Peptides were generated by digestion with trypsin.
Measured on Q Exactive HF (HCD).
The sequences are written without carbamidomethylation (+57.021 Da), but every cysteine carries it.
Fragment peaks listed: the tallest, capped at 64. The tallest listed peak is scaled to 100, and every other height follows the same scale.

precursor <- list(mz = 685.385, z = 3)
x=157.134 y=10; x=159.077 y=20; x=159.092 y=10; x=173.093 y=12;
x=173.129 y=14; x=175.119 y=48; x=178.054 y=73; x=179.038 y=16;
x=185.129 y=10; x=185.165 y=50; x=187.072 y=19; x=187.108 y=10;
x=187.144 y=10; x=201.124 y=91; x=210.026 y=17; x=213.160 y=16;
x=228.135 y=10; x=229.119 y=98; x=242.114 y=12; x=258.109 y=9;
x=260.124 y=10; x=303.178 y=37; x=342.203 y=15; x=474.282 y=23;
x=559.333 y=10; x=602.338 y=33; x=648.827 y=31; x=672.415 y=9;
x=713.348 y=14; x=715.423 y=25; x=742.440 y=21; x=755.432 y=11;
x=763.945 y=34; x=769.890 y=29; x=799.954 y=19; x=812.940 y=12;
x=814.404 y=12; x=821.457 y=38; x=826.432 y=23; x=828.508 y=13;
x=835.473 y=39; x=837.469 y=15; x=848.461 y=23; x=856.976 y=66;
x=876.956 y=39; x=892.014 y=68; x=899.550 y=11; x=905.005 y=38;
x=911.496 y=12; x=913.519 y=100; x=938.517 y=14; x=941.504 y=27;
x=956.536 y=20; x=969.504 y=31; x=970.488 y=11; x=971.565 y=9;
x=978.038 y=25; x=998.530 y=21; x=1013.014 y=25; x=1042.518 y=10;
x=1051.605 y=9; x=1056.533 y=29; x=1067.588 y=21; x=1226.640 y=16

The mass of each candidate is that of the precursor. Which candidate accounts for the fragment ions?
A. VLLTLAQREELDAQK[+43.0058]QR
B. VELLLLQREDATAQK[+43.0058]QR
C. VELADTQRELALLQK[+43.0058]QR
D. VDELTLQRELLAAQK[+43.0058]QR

C
How many b and y ions does each candidate match? 6 for A, 9 for B, 16 for C and 5 for D.

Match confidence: 0.90
Ion assignments: internal LA-CO (157.13); internal AD-CO (159.08); y1 (175.12); internal LA (185.13); internal AD (187.07); a2 (201.12); b2 (229.12); y2 (303.18); b3 (342.20); y3 (474.28); y4 (602.34); y5 (715.42); y12-NH3++ (755.43); y12++ (763.95); y13-NH3++ (812.94); y13++ (821.46); y6 (828.51); y14-NH3++ (848.46); y14++ (856.98); y7 (899.55); y15-NH3++ (905.01); y15++ (913.52); y16++ (978.04); b9 (1042.52); b11 (1226.64)